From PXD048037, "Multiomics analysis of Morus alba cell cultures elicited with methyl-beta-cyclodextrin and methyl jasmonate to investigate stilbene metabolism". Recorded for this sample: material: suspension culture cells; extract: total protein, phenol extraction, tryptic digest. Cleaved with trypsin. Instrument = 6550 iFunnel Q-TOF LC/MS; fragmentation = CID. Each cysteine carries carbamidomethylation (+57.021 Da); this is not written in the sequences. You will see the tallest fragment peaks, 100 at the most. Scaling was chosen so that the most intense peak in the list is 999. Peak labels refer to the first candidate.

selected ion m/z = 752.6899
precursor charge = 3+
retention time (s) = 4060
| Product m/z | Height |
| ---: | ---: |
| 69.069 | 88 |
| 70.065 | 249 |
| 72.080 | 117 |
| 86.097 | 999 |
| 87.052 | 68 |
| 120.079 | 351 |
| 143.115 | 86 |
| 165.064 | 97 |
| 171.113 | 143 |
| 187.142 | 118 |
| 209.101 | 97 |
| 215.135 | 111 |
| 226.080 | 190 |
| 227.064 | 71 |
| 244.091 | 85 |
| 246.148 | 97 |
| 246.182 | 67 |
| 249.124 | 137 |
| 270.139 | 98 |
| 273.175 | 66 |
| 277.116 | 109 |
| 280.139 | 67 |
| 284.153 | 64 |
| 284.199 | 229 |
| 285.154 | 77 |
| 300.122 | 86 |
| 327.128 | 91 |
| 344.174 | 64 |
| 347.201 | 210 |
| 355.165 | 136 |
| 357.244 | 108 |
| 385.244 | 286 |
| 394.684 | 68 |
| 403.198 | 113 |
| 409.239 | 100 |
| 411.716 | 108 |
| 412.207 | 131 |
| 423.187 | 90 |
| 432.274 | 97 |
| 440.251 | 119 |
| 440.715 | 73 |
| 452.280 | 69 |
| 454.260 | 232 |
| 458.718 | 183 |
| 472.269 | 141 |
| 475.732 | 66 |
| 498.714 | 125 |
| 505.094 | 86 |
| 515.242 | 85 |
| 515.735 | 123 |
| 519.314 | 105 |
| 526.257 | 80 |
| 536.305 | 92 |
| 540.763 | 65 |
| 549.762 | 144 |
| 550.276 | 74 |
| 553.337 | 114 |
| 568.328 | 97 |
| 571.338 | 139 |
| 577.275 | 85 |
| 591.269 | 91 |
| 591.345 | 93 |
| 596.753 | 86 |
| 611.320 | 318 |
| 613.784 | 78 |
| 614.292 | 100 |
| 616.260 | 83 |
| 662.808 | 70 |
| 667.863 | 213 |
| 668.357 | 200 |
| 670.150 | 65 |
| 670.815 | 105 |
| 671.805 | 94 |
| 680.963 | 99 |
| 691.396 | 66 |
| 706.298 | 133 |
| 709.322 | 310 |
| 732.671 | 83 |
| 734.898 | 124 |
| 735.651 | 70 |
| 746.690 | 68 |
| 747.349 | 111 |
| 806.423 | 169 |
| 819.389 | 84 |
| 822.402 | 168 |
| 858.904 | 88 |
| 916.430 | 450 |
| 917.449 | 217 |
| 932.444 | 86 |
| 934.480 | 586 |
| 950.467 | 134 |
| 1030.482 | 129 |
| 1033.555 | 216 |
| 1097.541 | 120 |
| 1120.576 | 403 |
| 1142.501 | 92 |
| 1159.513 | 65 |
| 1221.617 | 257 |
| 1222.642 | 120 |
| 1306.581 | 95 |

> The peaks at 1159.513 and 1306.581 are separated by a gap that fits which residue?
Difference 147.068, in line with phenylalanine (F) (residue mass 147.068).

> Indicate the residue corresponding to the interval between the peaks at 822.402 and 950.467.
The two peaks differ by 128.065; this matches glutamine (Q), residue mass 128.059.

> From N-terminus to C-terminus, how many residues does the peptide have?
Number of residues: 20.

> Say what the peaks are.
y_3 at 347.20; y_5 at 591.27; y_6 at 706.30; y_7 at 819.39; y_8 at 916.43; y_8++ at 458.72; y_9 at 1030.48; y_9++ at 515.74; y_10 at 1159.51; y_11 at 1306.58; b_2 at 209.10; b_3 at 280.14; b_7 at 709.32; b_7++ at 355.17; b_8 at 822.40; b_9 at 950.47; b_9++ at 475.73; b_10 at 1097.54; b_11++ at 613.78; b_12++ at 670.82; y_10-NH3 at 1142.50; b_6-H2O at 577.28; b_8-NH3++ at 403.20; b_9-H2O at 932.44; b_10-NH3++ at 540.76; precursor-H2O+++ at 746.69; imm(P) at 70.07; imm(V) at 72.08; imm(L/I) at 86.10; imm(F) at 120.08

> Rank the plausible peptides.
AHAESVNLQFENPLDEDTAR
Estimated probability: 99%
Likely interfering peptide: GLITSVQDTASSVVK, 2+, precursor 752.92. Ions: b_2 at 171.11; y_2 at 246.18; b_4 at 385.24; b_6 at 571.34; y_7 at 691.40; y_8 at 806.42; y_9 at 934.48; y_11 at 1120.58; y_12 at 1221.62